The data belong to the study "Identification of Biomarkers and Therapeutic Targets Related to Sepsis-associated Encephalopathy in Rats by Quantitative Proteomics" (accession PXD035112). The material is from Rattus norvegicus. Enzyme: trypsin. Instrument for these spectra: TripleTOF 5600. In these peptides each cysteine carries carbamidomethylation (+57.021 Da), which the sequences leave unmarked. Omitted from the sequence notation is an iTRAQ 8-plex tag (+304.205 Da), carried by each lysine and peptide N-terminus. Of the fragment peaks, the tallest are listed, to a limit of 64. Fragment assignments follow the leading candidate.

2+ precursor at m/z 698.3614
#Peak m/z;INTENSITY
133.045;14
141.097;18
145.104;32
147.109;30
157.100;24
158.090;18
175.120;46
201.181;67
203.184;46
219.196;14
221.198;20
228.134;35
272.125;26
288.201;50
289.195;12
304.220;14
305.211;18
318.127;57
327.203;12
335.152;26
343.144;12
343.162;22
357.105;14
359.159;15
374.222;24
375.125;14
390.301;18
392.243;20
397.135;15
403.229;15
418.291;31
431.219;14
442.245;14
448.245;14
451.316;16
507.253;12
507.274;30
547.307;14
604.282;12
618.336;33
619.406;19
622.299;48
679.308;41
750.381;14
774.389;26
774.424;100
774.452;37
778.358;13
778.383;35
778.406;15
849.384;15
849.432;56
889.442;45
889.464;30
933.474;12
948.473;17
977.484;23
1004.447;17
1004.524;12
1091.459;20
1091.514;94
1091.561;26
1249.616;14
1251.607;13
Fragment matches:
158.09: y1-NH3+
175.12: y1+
228.13: GVA internal
272.13: DGV internal
305.21: cleaved tag
318.13: y2-NH3+
327.20: GVAV internal
335.15: y2+
343.16: DGVA internal
392.24: b1+
507.27: b2+
547.31: y4+
604.28: b3-H2O+
618.34: y5+
622.30: b3+
679.31: b4+
774.42: y7+
778.38: b5+
849.43: b6+
889.46: y8+
Suggested sequence: SDDGVAVICR
Match probability: 99%
Explained intensity: 40% | Source protein: Cell adhesion molecule 2 (Cadm2, Q1WIM2) | Position in protein: 195-204 | Species: Rattus norvegicus